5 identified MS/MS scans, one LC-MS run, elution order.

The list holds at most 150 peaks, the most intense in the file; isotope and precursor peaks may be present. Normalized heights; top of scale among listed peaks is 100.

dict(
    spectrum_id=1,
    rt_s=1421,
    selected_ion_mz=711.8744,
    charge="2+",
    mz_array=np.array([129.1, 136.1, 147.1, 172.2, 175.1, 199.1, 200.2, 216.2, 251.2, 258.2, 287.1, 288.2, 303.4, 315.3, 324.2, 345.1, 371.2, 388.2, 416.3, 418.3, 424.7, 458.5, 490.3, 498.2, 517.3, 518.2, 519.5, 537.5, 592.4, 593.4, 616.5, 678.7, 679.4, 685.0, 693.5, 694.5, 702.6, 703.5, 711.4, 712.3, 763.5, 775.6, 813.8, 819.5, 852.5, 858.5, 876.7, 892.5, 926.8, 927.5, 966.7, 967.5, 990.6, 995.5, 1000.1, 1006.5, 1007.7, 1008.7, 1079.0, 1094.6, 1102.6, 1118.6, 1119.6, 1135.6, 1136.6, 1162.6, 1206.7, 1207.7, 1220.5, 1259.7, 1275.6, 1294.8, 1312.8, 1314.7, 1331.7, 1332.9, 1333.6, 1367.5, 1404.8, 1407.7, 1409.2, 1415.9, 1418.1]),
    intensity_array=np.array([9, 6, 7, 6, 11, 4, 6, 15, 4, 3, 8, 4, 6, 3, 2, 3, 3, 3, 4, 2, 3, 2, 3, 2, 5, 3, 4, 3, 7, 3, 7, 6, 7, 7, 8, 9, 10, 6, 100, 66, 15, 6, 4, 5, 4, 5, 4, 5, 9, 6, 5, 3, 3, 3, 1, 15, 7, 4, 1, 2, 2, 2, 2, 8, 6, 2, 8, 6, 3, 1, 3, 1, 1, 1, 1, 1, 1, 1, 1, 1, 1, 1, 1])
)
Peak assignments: 175.1 [y1 +R], 592.4 [y6], 1207.7 [y11], 216.2 [b2 +SK], 458.5 [b4 +EL], 416.3 [b7++ +PLY], 1135.6 [b11], 199.1 [b2-NH3], 537.5 [b5-H2O], 1118.6 [b11-NH3], 702.6 [parent-H2O++], 136.1 [Y immonium], 593.4 [y6 isotope], 1119.6 [b11-NH3 isotope], 1136.6 [b11 isotope]
Leading candidate: SKELPLYCSGGLR
How sure: 90%

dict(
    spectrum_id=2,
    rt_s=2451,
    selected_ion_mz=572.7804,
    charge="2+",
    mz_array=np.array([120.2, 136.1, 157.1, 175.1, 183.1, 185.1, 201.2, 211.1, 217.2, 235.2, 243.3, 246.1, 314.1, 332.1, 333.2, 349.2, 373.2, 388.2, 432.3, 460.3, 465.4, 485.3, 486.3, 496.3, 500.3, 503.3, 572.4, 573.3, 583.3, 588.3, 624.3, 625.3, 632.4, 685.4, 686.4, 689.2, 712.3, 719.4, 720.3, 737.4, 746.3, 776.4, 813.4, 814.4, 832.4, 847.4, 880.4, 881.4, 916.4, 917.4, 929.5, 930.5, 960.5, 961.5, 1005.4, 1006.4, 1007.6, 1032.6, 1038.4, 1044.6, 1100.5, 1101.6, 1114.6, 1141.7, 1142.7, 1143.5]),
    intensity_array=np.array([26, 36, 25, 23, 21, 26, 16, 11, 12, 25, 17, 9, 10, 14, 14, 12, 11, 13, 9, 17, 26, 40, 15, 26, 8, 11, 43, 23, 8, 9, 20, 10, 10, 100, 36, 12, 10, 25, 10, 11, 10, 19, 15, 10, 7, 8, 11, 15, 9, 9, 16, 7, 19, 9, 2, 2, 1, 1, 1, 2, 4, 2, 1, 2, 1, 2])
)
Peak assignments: 175.1 [y1 +R], 685.4 [y6], 814.4 [y7 +E], 588.3 [b5], 157.1 [y1-H2O], 211.1 [b2-NH3], 314.1 [b3-NH3], 432.3 [a4], 460.3 [b4 or y4], 686.4 [y6 isotope]
Leading candidate: ARCEQPTSPR
How sure: 90%

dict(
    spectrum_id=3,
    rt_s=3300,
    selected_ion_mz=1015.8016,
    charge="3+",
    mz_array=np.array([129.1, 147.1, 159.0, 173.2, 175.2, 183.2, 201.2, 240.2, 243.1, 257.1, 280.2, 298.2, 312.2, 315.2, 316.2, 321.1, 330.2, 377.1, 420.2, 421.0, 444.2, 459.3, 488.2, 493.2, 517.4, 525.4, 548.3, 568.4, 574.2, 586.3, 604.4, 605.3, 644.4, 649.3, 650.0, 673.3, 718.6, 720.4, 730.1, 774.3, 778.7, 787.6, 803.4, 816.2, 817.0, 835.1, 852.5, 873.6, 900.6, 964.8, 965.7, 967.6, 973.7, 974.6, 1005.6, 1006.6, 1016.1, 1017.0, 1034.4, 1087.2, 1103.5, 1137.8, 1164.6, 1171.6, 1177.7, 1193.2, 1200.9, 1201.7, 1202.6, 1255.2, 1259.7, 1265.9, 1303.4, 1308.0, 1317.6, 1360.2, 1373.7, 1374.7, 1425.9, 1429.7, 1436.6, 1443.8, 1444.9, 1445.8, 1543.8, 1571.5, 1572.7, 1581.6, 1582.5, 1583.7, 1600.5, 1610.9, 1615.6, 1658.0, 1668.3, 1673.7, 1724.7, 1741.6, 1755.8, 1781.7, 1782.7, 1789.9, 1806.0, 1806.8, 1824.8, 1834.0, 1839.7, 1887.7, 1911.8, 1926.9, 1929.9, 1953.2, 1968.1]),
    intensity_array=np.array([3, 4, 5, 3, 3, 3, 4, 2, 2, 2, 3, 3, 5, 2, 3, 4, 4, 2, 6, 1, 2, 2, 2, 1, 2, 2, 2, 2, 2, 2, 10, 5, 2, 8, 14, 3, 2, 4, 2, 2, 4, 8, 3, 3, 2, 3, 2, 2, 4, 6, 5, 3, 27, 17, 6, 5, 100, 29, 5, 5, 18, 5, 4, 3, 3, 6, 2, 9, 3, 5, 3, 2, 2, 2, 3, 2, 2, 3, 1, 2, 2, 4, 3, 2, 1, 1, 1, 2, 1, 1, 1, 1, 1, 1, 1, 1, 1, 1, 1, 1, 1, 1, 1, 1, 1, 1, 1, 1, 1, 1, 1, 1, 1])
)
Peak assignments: 147.1 [y1 +K], 321.1 [y3 +SS], 420.2 [y4 +V], 604.4 [y6 +PS], 1373.7 [y14], 1543.8 [y16 +GI], 816.2 [y17++ +S], 1005.6 [y20++ +TYD], 1087.2 [y21++ +Y], 1137.8 [y22++ +T], 1201.7 [y23++ +Q], 1265.9 [y24++ +Q], 201.2 [b2 +VT], 330.2 [b3 +E], 644.4 [b5 +WQ], 129.1 [y1-H2O], 586.3 [y6-H2O], 183.2 [b2-H2O], 312.2 [b3-H2O], 173.2 [a2], 159.0 [W immonium], 421.0 [y4 isotope], 605.3 [y6 isotope]
Leading candidate: VTEWQQTYTYDSGIHSGANTCVPSVSSK
How sure: 90%

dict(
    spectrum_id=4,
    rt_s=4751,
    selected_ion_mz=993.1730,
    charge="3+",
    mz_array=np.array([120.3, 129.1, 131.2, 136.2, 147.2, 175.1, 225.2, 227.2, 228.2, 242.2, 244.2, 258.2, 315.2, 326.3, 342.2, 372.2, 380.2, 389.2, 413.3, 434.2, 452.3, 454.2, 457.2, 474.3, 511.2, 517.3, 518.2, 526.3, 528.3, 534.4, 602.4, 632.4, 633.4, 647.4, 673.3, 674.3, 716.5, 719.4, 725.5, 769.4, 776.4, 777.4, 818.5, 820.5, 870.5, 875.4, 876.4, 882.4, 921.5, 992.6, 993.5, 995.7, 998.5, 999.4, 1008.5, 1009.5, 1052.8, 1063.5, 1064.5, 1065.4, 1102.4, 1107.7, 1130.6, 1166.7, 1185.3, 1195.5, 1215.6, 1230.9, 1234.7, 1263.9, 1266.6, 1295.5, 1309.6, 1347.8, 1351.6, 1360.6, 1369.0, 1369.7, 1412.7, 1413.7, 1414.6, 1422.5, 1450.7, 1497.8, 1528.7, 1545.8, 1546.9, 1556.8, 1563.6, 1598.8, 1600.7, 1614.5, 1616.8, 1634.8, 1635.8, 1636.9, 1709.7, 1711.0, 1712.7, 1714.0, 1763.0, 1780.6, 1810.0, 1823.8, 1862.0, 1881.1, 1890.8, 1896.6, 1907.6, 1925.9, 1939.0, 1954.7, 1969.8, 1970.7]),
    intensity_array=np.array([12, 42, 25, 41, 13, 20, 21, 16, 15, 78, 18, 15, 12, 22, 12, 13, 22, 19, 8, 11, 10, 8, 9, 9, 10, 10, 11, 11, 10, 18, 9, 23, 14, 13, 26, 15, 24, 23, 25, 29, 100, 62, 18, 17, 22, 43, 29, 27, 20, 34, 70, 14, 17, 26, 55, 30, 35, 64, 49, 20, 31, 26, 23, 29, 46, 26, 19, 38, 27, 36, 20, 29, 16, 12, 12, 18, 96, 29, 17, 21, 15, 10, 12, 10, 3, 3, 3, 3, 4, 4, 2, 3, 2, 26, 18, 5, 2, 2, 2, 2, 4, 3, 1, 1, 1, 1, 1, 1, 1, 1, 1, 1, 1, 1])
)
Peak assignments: 147.2 [y1 +K], 517.3 [y4 +EIK], 820.5 [y7 +ACE], 921.5 [y8 +T], 1008.5 [y9 +S], 1107.7 [y10 +V], 1309.6 [y12 +MA], 1634.8 [y15 +PDI], 1763.0 [y16 +K], 882.4 [y16++], 995.7 [y18++ +NI], 1052.8 [y19++ +N], 1230.9 [y22++ +EQV], 1369.0 [y24++ +FE], 242.2 [b2 +LQ], 389.2 [b3 +F], 518.2 [b4 +E], 647.4 [b5 +E], 1215.6 [b10], 129.1 [y1-H2O], 258.2 [y2-NH3], 225.2 [b2-NH3], 372.2 [b3-NH3], 1412.7 [a12], 769.4 [y14++ or b13-H2O++], 1102.4 [b9 or y20++], 1295.5 [y23++ or b23++], 120.3 [F immonium], 1009.5 [y9 isotope], 1635.8 [y15 isotope]
Leading candidate: LQFEEQVNNIKPDIMAVSTACEEIKK
How sure: 90%

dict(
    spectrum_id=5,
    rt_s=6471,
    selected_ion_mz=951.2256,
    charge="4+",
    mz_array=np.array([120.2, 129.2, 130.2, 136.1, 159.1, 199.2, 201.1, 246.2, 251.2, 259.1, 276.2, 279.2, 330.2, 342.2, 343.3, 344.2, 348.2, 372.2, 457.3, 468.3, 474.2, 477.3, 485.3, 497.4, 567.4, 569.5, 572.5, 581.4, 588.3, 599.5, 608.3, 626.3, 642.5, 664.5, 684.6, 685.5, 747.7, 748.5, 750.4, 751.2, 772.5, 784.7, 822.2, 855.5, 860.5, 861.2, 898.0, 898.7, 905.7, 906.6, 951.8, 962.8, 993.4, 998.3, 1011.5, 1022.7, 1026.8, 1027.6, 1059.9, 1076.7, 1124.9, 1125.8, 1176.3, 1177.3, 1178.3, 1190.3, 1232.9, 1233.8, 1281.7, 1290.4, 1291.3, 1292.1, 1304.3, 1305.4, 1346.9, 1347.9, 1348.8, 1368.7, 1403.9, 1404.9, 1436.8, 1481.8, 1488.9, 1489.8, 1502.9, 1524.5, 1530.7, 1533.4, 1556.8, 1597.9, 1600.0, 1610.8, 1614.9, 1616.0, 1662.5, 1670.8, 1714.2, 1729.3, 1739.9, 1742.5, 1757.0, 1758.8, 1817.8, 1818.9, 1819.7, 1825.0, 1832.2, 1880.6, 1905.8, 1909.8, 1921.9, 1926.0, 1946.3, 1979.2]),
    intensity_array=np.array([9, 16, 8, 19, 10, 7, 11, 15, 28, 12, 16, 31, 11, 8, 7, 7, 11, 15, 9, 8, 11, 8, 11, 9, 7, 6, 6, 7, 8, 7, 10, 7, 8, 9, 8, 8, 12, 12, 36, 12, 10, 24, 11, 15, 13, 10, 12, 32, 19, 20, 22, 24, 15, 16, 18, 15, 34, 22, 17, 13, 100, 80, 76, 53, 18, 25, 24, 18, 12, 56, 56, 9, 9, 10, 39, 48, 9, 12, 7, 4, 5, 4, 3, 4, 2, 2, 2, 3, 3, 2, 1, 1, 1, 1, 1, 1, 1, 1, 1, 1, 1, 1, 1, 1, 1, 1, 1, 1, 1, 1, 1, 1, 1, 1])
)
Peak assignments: 276.2 [y2 +TR], 962.8 [y16++], 998.3 [y17++ +A], 1026.8 [y18++ +G], 1124.9 [y20++ +PV], 750.4 [y20+++], 1176.3 [y21++ +C], 784.7 [y21+++], 1232.9 [y22++ +I], 822.2 [y22+++], 1290.4 [y23++ +D], 860.5 [y23+++], 1346.9 [y24++ +I], 1488.9 [y27++ +GNI], 1059.9 [y29+++ +LS], 279.2 [b2 +MF], 497.4 [b4 +MS], 626.3 [b5 +E], 259.1 [y2-NH3], 608.3 [b5-H2O], 251.2 [a2], 855.5 [y14++ or a8], 120.2 [F immonium], 136.1 [Y immonium], 159.1 [W immonium]
Leading candidate: MFMSELSGNIIDICPVGALTSKPYAFTARPWETR
How sure: 90%

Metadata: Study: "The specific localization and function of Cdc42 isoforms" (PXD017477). Species of origin: Homo sapiens. The sample: strain: HEK; material: cell lysate; extract: GFP-Trap immunoprecipitation, on-bead trypsin/LysC digest; time: 2 days after transfection. The digesting enzyme was trypsin. Recorded with HCD fragmentation (instrument: Orbitrap Fusion). Expect fragment mass errors of up to 0.5 m/z.